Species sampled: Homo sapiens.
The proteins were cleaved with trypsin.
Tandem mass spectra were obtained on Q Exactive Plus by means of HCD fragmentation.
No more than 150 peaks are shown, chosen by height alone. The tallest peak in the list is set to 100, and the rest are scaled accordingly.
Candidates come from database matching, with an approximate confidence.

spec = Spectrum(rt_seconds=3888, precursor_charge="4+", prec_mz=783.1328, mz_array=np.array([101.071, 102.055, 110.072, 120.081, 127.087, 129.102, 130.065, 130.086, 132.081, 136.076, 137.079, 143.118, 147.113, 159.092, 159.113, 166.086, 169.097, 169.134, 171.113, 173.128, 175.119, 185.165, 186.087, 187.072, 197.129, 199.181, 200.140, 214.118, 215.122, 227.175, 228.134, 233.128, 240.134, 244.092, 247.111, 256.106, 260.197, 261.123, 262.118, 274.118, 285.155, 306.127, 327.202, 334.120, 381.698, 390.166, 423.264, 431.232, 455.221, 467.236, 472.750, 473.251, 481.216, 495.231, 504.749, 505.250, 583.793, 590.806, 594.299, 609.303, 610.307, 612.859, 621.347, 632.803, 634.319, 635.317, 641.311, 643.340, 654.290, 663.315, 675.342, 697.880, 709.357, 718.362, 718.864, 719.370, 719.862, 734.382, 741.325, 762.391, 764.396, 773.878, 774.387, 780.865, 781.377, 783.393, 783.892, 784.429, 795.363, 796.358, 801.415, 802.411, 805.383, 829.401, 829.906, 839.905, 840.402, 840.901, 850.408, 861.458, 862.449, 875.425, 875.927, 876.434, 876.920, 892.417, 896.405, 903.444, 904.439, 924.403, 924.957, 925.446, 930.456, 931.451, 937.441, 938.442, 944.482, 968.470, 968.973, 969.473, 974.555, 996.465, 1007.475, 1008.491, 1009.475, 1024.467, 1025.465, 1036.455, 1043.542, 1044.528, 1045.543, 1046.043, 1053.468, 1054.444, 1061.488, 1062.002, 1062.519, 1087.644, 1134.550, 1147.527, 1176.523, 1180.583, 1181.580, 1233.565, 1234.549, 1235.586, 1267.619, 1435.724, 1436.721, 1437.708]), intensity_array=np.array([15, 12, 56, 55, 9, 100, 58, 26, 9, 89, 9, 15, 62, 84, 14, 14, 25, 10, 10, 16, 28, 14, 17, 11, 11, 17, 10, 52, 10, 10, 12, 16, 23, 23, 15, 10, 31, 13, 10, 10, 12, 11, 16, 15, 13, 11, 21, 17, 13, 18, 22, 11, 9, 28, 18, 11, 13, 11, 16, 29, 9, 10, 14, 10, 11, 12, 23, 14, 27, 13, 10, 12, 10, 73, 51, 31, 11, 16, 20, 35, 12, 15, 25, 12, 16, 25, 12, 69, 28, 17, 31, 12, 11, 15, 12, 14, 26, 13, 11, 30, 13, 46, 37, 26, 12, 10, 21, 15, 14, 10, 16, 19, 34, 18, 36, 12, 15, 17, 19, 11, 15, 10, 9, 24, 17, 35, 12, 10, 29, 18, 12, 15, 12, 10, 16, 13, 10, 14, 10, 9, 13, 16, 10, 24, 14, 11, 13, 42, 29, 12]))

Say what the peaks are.
147.113 -> y1, 260.197 -> y2, 423.264 -> y3, 643.340 -> y5, 801.415 -> y7, 930.456 -> y8, 1043.542 -> y9, 1180.583 -> y10, 590.806 -> y10^2+, 1267.619 -> y11, 634.319 -> y11^2+, 1435.724 -> y13, 718.362 -> y13^2+, 839.905 -> y15^2+, 875.425 -> y16^2+, 924.957 -> y17^2+, 968.470 -> y18^2+, 495.231 -> b4, 663.315 -> b6, 762.391 -> b7, 381.698 -> b7^2+, 861.458 -> b8, 431.232 -> b8^2+, 1008.491 -> b9, 504.749 -> b9^2+, 641.311 -> b11^2+, 129.102 -> y1-18, 130.086 -> y1-17, 285.155 -> y4-17^2+, 709.357 -> y13-18^2+, 773.878 -> y14-18^2+, 1235.586 -> b23-17^2+, 467.236 -> a4, 143.118 -> internal AV-28, 169.097 -> internal PA, 171.113 -> internal AV, 186.087 -> internal AN, 244.092 -> internal NE, 247.111 -> internal VM[Oxidation], 256.106 -> internal WS-18, 274.118 -> internal WS, 306.127 -> internal M[Oxidation]W-28, 334.120 -> internal M[Oxidation]W, 635.317 -> internal PASHLE, 102.055 -> imm E, 110.072 -> imm H, 136.076 -> imm Y, 159.092 -> imm W, 137.079 -> imm Y isotope, 505.250 -> b9^2+ isotope, 718.864 -> y13^2+ isotope, 719.370 -> y13^2+ 2nd isotope, 802.411 -> y7 isotope, 840.402 -> y15^2+ isotope, 840.901 -> y15^2+ 2nd isotope, 875.927 -> y16^2+ isotope, 876.434 -> y16^2+ 2nd isotope, 968.973 -> y18^2+ isotope, 969.473 -> y18^2+ 2nd isotope, 1181.580 -> y10 isotope, 1436.721 -> y13 isotope

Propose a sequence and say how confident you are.
DKNHPAVVM[Oxidation]WSVANEPASHLESAGYYLK
Confidence in the match: 99%

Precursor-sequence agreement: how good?
The deviation from the calculated m/z of 783.1329 is -0.2 ppm.